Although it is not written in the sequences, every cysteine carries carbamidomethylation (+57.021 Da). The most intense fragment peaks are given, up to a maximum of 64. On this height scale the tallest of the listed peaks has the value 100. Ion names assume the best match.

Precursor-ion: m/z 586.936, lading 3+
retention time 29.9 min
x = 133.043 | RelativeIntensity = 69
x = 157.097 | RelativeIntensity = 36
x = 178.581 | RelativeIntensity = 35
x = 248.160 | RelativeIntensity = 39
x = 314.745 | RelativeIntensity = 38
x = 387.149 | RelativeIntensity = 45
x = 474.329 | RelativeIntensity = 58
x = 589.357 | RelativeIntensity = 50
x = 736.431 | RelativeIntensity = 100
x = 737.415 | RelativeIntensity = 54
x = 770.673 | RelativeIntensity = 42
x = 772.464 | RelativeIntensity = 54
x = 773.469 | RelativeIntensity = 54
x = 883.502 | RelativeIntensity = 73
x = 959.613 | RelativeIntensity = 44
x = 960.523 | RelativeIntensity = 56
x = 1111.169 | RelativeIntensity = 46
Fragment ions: [(248.160, "y(2) +TK"), (474.329, "y(4) +LL"), (589.357, "y(5) +D"), (736.431, "y(6) +F"), (883.502, "y(7) +F"), (133.043, "Imm-C(cam)")]
Potential peptides:
- APSSDEECFFDLLTK (confidence 90%)
Mods: only the fixed ones
Calculated monoisotopic mass: 1757.7818 Da
Matched intensity: 44%
Bond coverage: 5 of 14
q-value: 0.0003
Protein: G-protein-signaling modulator 1 (GPSM1, Q86YR5)
Neutral mass: 1757.786 Da
Order not fixed by the main ion series: A1-C8, T14-K15

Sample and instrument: The sample was taken from Homo sapiens. Experimental condition: strain: HEK293; material: cultured cells; genotype: expressing SELENON R189* nonsense variant (FLAG-tagged); treatment: sodium selenite; dose: 1 µM; extract: FLAG immunoprecipitation, gel-separated. The protein sample was treated with trypsin for digestion. Instrument = Q Exactive; fragmentation = HCD.